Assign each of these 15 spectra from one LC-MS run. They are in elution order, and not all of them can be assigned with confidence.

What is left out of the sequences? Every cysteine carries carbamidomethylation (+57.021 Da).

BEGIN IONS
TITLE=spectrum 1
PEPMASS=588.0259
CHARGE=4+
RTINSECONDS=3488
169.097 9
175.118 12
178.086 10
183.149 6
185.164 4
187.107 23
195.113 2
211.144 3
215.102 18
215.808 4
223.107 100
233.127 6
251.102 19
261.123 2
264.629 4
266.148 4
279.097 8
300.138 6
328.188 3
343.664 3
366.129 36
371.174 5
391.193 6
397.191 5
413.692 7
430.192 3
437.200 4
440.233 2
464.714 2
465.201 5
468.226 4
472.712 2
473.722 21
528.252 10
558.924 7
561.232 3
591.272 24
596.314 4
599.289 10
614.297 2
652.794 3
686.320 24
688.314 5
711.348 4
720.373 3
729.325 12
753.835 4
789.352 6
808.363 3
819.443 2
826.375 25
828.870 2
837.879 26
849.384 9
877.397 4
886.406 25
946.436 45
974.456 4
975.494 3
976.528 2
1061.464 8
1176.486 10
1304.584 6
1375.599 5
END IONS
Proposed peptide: SYDVLPPAMAKDDPYSAHTDR
Match probability: 99%
Alternative assignments: none close
Molecular formula: C102H153N27O35S; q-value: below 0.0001; From protein: 2,3-bisphosphoglycerate-dependent phosphoglycerate mutase (gpmA, P59161); Precursor neutral mass: 2348.074 Da
Peak assignments: 169.10 internal PA | 175.12 y1 | 183.15 internal LP-CO | 187.11 internal DV-CO | 195.11 internal PP | 211.14 internal LP | 215.10 internal DV | 223.11 a2 | 233.13 internal PY-CO | 251.10 b2 | 261.12 internal PY | 264.63 y4++ | 266.15 internal PPA | 279.10 internal YD | 300.14 internal PAM | 328.19 internal DVL | 343.66 y6++ | 366.13 b3 | 371.17 internal PAMA | 391.19 y3 | 397.19 internal PPAM | 430.19 internal AKDD | 437.20 a4 | 464.71 y8-H2O++ | 465.20 b4 | 468.23 internal PPAMA | 473.72 y8++ | 528.25 y4 | 558.92 y15+++ | 591.27 y16+++ | 599.29 y5 | 614.30 internal PAMAKD | 652.79 y11++ | 686.32 y6 | 688.31 y12++ | 753.84 y13++ | 789.35 y14++ | 828.87 y15-H2O++ | 837.88 y15++ | 849.38 y7 | 877.40 y16-H2O++ | 886.41 y16++ | 946.44 y8 | 974.46 b9 | 1061.46 y9 | 1176.49 y10 | 1304.58 y11

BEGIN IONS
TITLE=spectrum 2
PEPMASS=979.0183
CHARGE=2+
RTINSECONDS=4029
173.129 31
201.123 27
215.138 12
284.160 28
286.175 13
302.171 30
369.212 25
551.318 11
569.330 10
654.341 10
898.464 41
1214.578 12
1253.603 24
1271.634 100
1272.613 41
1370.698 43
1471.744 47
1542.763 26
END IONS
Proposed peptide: TVTLATVGTTNPFSYEKK
Match probability: 90%
Alternative assignments: none close
Molecular formula: C88H141N21O29; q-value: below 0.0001; Precursor neutral mass: 1956.022 Da
Peak assignments: 173.13 a2 | 201.12 b2 | 215.14 internal TL | 284.16 b3-H2O | 286.18 internal TLA | 302.17 b3 | 569.33 b6-H2O | 654.34 y5 | 898.46 y7 | 1253.60 y11-H2O | 1271.63 y11 | 1370.70 y12 | 1471.74 y13 | 1542.76 y14

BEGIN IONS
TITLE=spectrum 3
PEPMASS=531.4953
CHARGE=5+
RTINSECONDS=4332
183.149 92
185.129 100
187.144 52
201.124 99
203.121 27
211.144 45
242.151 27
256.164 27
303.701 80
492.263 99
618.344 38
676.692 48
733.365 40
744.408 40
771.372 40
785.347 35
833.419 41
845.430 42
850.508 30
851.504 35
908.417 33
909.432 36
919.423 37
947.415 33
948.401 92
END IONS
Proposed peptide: LAAVVATPIKHSISPFIHNYAFEK
Match probability: 90%
Alternative assignments: none close
Molecular formula: C126H193N31O32; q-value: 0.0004; From protein: Shikimate dehydrogenase (NADP(+)) (aroE, Q8DUW3); Precursor neutral mass: 2652.440 Da
Peak assignments: 185.13 b2 | 242.15 internal AAV | 256.16 b3 | 676.69 y17+++ | 733.37 y12++ | 744.41 b21+++ | 771.37 y6 | 845.43 y14++ | 908.42 y7

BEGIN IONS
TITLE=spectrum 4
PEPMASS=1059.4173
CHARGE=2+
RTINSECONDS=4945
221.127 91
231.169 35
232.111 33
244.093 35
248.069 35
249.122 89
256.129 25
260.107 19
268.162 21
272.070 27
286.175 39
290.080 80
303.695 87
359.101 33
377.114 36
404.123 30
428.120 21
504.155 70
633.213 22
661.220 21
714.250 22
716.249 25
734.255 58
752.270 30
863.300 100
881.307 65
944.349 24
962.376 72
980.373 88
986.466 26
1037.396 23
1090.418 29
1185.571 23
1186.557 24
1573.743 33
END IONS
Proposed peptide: TFTDDGDEVGANECESCVI
Match probability: 90%
Alternative assignments: none close
Molecular formula: C84H128N22O38S2; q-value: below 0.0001; From protein: Ribonucleoside-diphosphate reductase (nrdE, A0AAX1K5T3); Precursor neutral mass: 2116.820 Da
Peak assignments: 221.13 a2 | 231.17 y2 | 244.09 internal NE | 248.07 internal SC | 249.12 b2 | 272.07 internal EC-H2O | 290.08 internal EC | 404.12 internal NEC | 734.26 b7-H2O | 752.27 b7 | 863.30 b8-H2O | 881.31 b8 | 962.38 b9-H2O | 980.37 b9 | 1037.40 b10 | 1090.42 b11-H2O

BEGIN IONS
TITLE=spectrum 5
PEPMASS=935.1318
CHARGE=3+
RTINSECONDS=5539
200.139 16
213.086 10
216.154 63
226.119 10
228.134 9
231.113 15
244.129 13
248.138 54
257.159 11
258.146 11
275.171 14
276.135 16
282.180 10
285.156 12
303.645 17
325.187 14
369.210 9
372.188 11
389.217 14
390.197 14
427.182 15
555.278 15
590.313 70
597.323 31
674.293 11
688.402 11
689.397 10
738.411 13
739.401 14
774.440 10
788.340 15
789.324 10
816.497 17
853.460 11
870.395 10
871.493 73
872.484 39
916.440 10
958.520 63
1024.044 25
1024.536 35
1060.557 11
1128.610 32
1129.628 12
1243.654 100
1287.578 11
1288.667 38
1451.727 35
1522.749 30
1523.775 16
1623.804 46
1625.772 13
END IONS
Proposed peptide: QFLGNMDKPDVDSIDGLSPAISIDQK
Match probability: 90%
Alternative assignments: none close
Molecular formula: C121H195N31O43S; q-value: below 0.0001; From protein: UvrABC system protein A (uvrA, P72481); Precursor neutral mass: 2802.374 Da
Peak assignments: 213.09 internal PD | 244.13 internal DK | 248.14 a2 | 257.16 y2-H2O | 258.15 y2-NH3 | 275.17 y2 | 276.14 b2 | 282.18 internal PAI | 285.16 internal LGN | 369.21 internal LSPA | 372.19 b3-NH3 | 389.22 b3 | 390.20 y3 | 427.18 internal PDVD | 590.31 y5 | 597.32 internal PAISID | 674.29 b6-NH3 | 774.44 y7 | 788.34 b7-H2O | 789.32 b7-NH3 | 871.49 y8 | 916.44 b8-H2O | 958.52 y9 | 1128.61 y11 | 1243.65 y12
Probably co-isolated: QVDKTALPINVTAYDLEDKLEITGR (3+), giving 228.13 b2 | 688.40 y6 | 816.50 y7 | 1060.56 y9 | 1288.67 y11 | 1451.73 y12

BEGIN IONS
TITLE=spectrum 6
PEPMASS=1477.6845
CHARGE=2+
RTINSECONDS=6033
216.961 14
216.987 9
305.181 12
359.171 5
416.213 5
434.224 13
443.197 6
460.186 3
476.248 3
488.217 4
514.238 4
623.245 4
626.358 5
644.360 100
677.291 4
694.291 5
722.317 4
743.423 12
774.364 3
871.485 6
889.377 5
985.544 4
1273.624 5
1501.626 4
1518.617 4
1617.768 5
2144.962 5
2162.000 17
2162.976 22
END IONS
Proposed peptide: VGMEAAYAPFNWTQDNSSNGAVPIEGTK
Match probability: 90%
Alternative assignments: none close
Molecular formula: C129H192N34O44S; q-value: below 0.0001; From protein: ABC transporter substrate-binding protein/permease (IGS65_006610, A0AAX1K1S9); Precursor neutral mass: 2953.354 Da
Peak assignments: 305.18 y3 | 359.17 internal PFN | 416.21 y4-H2O | 434.22 y4 | 488.22 b5 | 644.36 y6 | 722.32 b7 | 743.42 y7 | 871.49 y9 | 1273.62 y13 | 1617.77 y16 | 2162.00 y20

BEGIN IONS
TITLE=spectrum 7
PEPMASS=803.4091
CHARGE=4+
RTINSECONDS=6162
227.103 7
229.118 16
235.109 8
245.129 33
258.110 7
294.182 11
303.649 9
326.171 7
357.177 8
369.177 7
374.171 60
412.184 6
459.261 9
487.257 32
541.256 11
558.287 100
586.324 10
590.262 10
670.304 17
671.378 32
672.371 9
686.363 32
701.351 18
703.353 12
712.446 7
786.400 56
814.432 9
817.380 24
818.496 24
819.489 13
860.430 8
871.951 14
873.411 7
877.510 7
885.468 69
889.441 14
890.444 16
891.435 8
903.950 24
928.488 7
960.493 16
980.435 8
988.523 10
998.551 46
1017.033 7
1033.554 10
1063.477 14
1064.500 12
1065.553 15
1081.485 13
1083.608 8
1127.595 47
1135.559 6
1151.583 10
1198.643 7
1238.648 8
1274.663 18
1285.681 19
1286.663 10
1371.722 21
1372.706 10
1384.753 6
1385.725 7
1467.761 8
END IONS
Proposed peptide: TPEVDQFYTPLLSSTM[+15.9949]VSDELERPNVVK
Match probability: 90%
Alternative assignments: none close
Molecular formula: C141H224N34O49S; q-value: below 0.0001; From protein: Levansucrase (ftf, P11701); Precursor neutral mass: 3209.607 Da
Peak assignments: 670.30 b6 | 712.45 y6 | 817.38 b7 | 860.43 y15++ | 871.95 y16-CH4SO++ | 890.44 y23+++ | 903.95 y16++ | 928.49 y17-CH4SO++ | 960.49 y17++ | 980.44 b8 | 1017.03 y18++ | 1033.55 y19-CH4SO++ | 1063.48 b9-H2O | 1065.55 y19++ | 1081.49 b9 | 1083.61 y9 | 1198.64 y10 | 1285.68 y11 | 1384.75 y12

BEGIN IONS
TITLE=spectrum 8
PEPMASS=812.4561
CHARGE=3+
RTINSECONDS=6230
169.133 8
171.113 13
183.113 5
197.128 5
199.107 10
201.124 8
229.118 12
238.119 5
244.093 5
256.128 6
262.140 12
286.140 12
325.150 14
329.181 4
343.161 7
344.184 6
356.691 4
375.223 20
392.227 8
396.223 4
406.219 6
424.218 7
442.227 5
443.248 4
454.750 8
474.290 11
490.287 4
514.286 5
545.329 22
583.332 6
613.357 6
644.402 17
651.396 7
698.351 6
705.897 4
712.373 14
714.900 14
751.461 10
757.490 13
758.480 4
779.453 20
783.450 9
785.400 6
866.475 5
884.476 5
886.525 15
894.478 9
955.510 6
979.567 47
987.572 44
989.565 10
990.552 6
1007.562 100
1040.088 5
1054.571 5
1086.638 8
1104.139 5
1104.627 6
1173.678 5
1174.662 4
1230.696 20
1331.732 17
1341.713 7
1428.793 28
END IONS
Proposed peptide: LDGAAQRVPVPTGSVTELVAVLDK
Match probability: 99%
Alternative assignments: none close
Molecular formula: C107H183N29O35; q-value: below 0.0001; From protein: Glyceraldehyde-3-phosphate dehydrogenase (gapC, Q8DVV3); Precursor neutral mass: 2434.346 Da
Peak assignments: 169.13 internal VP-CO | 171.11 internal VA | 197.13 internal VP | 199.11 internal PT | 201.12 a2 | 229.12 b2 | 238.12 internal PTG-H2O | 244.09 internal DGA | 256.13 internal PTG | 262.14 y2 | 286.14 b3 | 343.16 internal PTGS | 344.18 internal TEL | 356.69 b7++ | 375.22 y3 | 406.22 b8++ | 442.23 internal PTGSV | 443.25 internal VTEL | 454.75 b9++ | 474.29 y4 | 545.33 y5 | 644.40 y6 | 705.90 y14-H2O++ | 712.37 b7 | 714.90 y14++ | 757.49 y7 | 886.53 y8 | 979.57 a10 | 987.57 y9 | 1007.56 b10 | 1040.09 y20++ | 1086.64 y10 | 1104.63 b11 | 1173.68 y11 | 1230.70 y12 | 1331.73 y13 | 1428.79 y14

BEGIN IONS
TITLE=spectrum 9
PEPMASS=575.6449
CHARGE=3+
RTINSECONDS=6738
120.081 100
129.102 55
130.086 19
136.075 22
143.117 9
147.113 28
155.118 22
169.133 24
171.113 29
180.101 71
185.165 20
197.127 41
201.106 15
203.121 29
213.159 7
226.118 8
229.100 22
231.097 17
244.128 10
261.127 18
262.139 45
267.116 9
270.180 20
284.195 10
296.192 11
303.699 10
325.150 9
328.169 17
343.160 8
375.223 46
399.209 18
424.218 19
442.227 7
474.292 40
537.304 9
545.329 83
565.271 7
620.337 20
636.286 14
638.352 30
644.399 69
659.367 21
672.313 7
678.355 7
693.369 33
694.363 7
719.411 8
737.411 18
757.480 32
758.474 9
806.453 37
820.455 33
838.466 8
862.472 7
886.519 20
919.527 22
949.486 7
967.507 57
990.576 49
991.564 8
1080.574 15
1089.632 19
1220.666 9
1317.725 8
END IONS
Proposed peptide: IM[+15.9949]FPMVALLNEFRK
Match probability: 99%
Alternative assignments: none close
Molecular formula: C80H129N19O19S2; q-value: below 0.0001; From protein: Phosphoenolpyruvate-protein phosphotransferase (ptsI, P45595); Precursor neutral mass: 1723.913 Da
Peak assignments: 120.08 imm F | 129.10 y1-H2O | 130.09 y1-NH3 | 147.11 y1 | 261.13 b2 | 284.20 internal VAL | 328.17 internal PMV | 545.33 y9++ | 636.29 b5 | 659.37 y11++ | 693.37 y5 | 806.45 y6 | 919.53 y7 | 990.58 y8 | 1089.63 y9 | 1220.67 y10 | 1317.73 y11
Probably co-isolated: VPVPTGSVTELVAVLDK (3+), giving 197.13 b2 | 262.14 y2 | 375.22 y3 | 474.29 y4 | 638.35 b7 | 644.40 y6 | 757.48 y7 | 838.47 b9 | 886.52 y8 | 967.51 b10

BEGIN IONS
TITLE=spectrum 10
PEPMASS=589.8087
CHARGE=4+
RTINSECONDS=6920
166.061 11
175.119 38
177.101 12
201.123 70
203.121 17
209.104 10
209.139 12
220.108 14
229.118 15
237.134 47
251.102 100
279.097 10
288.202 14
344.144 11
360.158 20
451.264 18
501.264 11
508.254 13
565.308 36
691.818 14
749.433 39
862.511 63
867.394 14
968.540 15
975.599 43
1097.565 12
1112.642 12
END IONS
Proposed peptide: DYVHPFDLADAHLLALNYLR
Match probability: 90%
Alternative assignments: none close
Molecular formula: C110H162N28O30; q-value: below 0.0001; From protein: UDP-glucose 4-epimerase (galE, P96995); Precursor neutral mass: 2355.206 Da
Peak assignments: 175.12 y1 | 201.12 internal DL-CO | 209.10 internal AH | 209.14 internal VH-CO | 229.12 internal DL | 237.13 internal VH | 251.10 a2 | 279.10 b2 | 288.20 y2 | 360.16 b3-H2O | 451.26 y3 | 565.31 y4 | 749.43 y6 | 862.51 y7 | 975.60 y8

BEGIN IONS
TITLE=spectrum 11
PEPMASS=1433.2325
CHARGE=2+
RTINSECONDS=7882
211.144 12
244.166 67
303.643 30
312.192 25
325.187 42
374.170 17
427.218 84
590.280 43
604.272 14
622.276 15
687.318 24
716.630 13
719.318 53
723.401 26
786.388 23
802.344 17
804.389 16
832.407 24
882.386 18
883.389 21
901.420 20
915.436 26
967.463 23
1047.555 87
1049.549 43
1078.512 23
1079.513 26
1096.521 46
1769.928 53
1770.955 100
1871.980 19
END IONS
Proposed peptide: YPLTDYELTPQVAIVDPEFVMTVPK
Match probability: 90%
Alternative assignments: none close
Molecular formula: C134H205N27O40S; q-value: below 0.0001; From protein: Aldehyde-alcohol dehydrogenase (adhE, A0AAX1K2M4); Precursor neutral mass: 2864.450 Da
Peak assignments: 244.17 y2 | 312.19 internal PLT | 325.19 internal PQV | 374.17 internal PEF | 427.22 internal PLTD | 590.28 b5 | 723.40 y13++ | 882.39 b7 | 1047.56 y9 | 1078.51 b9-H2O | 1079.51 b9-H2O M+1 | 1096.52 b9 | 1769.93 y16

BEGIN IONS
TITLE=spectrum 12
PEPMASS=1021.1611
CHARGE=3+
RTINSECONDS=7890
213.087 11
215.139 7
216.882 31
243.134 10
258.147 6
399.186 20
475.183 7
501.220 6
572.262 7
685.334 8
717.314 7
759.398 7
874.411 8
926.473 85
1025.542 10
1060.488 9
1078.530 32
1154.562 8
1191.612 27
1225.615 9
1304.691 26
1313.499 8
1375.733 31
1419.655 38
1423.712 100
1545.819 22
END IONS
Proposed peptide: EDTFELADNDYVLIPTAEVPLTNYYR
Match probability: 60%
Alternative assignments: another sequence or form, probability 40%
Precursor neutral mass: 3060.461 Da
Peak assignments: 215.14 internal LT | 243.13 internal EL | 399.19 internal PTAE | 475.18 b4-H2O | 717.31 b6-H2O | 926.47 y7 | 1025.54 y8 | 1154.56 y9 | 1225.62 y10 | 1313.50 b11 | 1423.71 y12

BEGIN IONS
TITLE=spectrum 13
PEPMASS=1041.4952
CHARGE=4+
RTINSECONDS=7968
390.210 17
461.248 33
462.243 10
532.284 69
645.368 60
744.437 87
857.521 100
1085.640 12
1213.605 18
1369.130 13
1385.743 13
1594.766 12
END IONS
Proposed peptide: GAGM[+15.9949]GGGNDEREQTLNQLLIEMDGFEGNENIIVIAATNR
Match probability: 30%
Alternative assignments: GAGMGGGNDEREQTLNQLLIEM[+15.9949]DGFEGNENIIVIAATNR, probability 30%; another sequence or form, probability 40%
Precursor neutral mass: 4161.952 Da
Peak assignments (best match): 390.21 y3 | 461.25 y4 | 532.28 y5 | 645.37 y6 | 744.44 y7 | 857.52 y8

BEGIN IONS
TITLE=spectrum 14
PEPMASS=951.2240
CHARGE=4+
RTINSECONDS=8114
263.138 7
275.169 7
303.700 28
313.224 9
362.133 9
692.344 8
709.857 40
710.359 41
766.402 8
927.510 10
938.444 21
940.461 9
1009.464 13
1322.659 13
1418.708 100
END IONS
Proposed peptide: VGAIESYVLDIKDEFAEEYVLPALQAHAYYEQK
Match probability: 60%
Alternative assignments: another sequence or form, probability 40%
Precursor neutral mass: 3800.867 Da
Peak assignments: 263.14 internal YV | 275.17 y2 | 709.86 y12++ | 710.36 y12++ M+1 | 766.40 y13++ | 938.44 y7 | 940.46 b17++ | 1009.46 y8 | 1418.71 y12

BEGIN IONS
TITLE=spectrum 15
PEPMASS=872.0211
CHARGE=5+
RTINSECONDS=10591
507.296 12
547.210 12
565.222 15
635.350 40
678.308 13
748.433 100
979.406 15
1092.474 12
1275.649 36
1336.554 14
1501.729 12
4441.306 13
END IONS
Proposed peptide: TGGFSDLADDIEDLMLETTDKWLDGKDVPDDSILQNFVK
Match probability: 60%
Alternative assignments: another sequence or form, probability 40%
Precursor neutral mass: 4355.069 Da
Peak assignments: 507.30 y4 | 547.21 b6-H2O | 565.22 b6 | 635.35 y5 | 678.31 b7 | 748.43 y6 | 979.41 b10 | 1092.47 b11 | 1275.65 y11 | 1336.55 b13

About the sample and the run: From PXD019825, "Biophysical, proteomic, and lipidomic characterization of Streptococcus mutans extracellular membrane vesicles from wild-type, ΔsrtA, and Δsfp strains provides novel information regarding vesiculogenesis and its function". The specimen is from Streptococcus mutans serotype C. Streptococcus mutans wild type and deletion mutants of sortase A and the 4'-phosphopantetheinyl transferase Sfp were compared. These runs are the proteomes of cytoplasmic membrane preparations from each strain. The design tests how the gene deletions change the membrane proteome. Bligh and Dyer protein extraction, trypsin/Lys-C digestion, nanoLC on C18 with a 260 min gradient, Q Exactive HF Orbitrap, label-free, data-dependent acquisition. The sample: material: cytoplasmic membrane; medium: Terleckyj defined medium; genotype: srtA deletion. Protease for the digest: trypsin. The peptides were measured on Q Exactive HF.